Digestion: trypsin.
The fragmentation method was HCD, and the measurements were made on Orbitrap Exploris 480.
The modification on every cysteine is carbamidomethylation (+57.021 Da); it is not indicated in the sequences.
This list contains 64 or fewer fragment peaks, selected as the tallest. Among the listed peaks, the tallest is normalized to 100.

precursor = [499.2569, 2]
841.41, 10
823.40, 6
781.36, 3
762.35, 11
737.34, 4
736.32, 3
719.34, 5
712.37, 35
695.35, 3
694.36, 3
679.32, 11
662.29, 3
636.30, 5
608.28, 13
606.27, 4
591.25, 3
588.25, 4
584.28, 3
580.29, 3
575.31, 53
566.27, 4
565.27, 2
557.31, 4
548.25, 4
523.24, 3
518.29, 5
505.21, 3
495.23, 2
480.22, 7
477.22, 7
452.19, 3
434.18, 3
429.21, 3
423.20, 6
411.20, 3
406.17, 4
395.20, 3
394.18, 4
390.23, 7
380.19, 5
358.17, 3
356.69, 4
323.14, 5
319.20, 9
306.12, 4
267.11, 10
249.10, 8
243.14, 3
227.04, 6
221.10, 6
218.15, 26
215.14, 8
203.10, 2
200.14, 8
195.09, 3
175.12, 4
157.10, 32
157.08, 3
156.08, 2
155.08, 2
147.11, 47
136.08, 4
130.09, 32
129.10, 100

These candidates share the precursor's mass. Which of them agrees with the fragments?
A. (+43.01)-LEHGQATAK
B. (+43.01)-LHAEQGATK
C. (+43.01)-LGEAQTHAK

A, (+43.01)-LEHGQATAK. Counting the matched b and y ions gives 14 for A, 5 for B and 4 for C.

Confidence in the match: probable
Matched peaks: y1 (147.11), y2 (218.15), y3 (319.20), y4 (390.23), y5 (518.29), y6 (575.31), y7 (712.37), y7^2 (356.69), y8 (841.41), b1 (157.10), b3 (423.20), b4 (480.22), b5 (608.28), b6 (679.32), y1-NH3 (130.09), y2-H2O (200.14), y6-H2O (557.31), y7-H2O (694.36), y7-NH3 (695.35), y8-H2O (823.40), b5-NH3 (591.25), b6-NH3 (662.29), b7-H2O (762.35), a1 (129.10), a3 (395.20), a5 (580.29), internal HG (195.09), internal EH-H2O (249.10), internal EH (267.11), internal HGQA (394.18), internal EHGQ (452.19)